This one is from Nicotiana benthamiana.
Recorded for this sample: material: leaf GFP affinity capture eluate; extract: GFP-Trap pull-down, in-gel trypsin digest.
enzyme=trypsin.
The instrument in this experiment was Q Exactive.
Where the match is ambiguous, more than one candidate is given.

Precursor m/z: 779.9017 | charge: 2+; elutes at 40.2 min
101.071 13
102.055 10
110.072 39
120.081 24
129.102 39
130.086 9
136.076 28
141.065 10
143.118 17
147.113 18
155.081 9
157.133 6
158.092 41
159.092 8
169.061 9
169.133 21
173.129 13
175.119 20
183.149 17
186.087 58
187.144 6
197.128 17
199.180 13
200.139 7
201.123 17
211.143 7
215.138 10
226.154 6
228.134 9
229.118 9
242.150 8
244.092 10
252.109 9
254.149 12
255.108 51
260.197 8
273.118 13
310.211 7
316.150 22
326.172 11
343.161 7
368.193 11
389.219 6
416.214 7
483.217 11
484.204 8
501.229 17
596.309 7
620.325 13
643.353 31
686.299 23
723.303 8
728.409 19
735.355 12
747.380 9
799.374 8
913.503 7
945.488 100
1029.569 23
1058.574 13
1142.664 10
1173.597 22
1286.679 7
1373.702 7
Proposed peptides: {"NASIDIPLDSSADLK": "99%"}
Backbone bonds with an ion: 9 of 14 | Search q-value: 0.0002 | Measured neutral mass: 1557.789 Da
Marked peaks:
101.071 13 unassigned
102.055 10 unassigned
110.072 39 unassigned
120.081 24 unassigned
129.102 39 y1-H2O
130.086 9 y1-NH3
136.076 28 unassigned
141.065 10 unassigned
143.118 17 unassigned
147.113 18 y1
155.081 9 unassigned
157.133 6 unassigned
158.092 41 a2
159.092 8 unassigned
169.061 9 b2-NH3
169.133 21 unassigned
173.129 13 int SI-CO
175.119 20 unassigned
183.149 17 int IP-CO
186.087 58 b2
187.144 6 unassigned
197.128 17 unassigned
199.180 13 unassigned
200.139 7 unassigned
201.123 17 int SI
211.143 7 int IP
215.138 10 unassigned
226.154 6 unassigned
228.134 9 unassigned
229.118 9 int ID
242.150 8 unassigned
244.092 10 unassigned
252.109 9 unassigned
254.149 12 unassigned
255.108 51 b3-H2O
260.197 8 y2
273.118 13 b3
310.211 7 unassigned
316.150 22 int SID
326.172 11 int DIP
343.161 7 unassigned
368.193 11 b4-H2O
389.219 6 unassigned
416.214 7 unassigned
483.217 11 b5-H2O
484.204 8 b5-NH3
501.229 17 b5
596.309 7 b6-H2O
620.325 13 y6
643.353 31 unassigned
686.299 23 unassigned
723.303 8 unassigned
728.409 19 unassigned
735.355 12 y7
747.380 9 unassigned
799.374 8 unassigned
913.503 7 unassigned
945.488 100 y9
1029.569 23 unassigned
1058.574 13 y10
1142.664 10 unassigned
1173.597 22 y11
1286.679 7 y12
1373.702 7 y13